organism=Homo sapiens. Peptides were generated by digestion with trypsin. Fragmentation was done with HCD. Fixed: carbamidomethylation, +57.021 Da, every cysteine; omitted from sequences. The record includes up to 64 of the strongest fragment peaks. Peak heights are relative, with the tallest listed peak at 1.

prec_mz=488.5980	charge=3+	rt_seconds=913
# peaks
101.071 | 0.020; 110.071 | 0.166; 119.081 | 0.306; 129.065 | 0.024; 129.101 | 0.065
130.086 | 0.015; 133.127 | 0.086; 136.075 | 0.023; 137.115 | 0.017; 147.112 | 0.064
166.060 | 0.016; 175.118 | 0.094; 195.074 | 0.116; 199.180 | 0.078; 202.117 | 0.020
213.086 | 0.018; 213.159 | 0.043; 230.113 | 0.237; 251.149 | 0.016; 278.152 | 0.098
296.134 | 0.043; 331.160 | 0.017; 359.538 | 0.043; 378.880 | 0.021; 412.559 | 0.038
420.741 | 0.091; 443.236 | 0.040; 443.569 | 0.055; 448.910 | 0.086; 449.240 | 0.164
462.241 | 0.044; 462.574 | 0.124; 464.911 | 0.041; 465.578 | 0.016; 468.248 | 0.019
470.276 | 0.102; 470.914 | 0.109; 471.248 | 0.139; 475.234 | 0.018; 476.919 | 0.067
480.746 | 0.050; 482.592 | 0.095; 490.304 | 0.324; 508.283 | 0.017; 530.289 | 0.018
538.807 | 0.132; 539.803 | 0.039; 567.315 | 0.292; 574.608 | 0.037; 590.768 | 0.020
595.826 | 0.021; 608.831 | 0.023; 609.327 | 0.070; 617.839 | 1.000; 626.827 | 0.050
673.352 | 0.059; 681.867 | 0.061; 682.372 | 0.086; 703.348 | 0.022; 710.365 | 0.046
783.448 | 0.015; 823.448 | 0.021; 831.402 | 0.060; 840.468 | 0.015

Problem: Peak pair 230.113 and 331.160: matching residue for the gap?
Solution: The step is 101.047; threonine (T) has residue mass 101.048 and matches it.

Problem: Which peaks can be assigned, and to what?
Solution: 175.118 = y1 +R; 840.468 = y7; 420.741 = y7++; 470.276 = y8++ +V; 538.807 = y9++ +H; 567.315 = y10++ +G; 617.839 = y11++ +T; 681.867 = y12++ +Q; 230.113 = b2 +TQ; 331.160 = b3 +T; 710.365 = y6-NH3; 823.448 = y7-NH3; 530.289 = y9-NH3++; 608.831 = y11-H2O++; 609.327 = y11-NH3++; 673.352 = y12-NH3++; 213.086 = b2-NH3; 202.117 = a2; 482.592 = precursor-H2O+++; 213.159 = internal VL; 296.134 = internal TGH; 101.071 = imm(Q); 110.071 = imm(H); 682.372 = y12++ M+1

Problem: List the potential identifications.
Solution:
* TQTGHVLGNPQRR	0.99